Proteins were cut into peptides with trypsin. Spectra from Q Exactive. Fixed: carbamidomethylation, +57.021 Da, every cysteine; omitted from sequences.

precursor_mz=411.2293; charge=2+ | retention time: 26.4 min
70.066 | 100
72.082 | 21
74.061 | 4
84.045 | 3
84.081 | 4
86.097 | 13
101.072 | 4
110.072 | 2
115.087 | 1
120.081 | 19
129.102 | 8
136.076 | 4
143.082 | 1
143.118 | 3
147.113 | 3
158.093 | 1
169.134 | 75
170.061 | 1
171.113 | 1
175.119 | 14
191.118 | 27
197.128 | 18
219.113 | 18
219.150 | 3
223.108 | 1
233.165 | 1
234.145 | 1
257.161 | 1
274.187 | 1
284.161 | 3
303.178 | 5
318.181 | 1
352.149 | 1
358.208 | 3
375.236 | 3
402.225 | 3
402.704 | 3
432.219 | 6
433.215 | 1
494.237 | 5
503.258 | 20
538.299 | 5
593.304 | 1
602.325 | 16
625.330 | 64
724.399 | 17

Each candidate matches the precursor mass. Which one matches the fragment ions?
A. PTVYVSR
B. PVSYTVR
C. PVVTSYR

PVSYTVR, labeled B.

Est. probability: 99%
Ion assignments:
70.066  imm. P
169.134  a2
625.330  y5
72.082  imm. V
197.128  b2
724.399  y6
175.119  y1
538.299  y4
74.061  imm. T
136.076  imm. Y
284.161  b3
375.236  y3
358.208  y3-17
402.225  prec-18(2+)
257.161  y2-17
274.187  y2
352.149  SYT internal
158.093  y1-17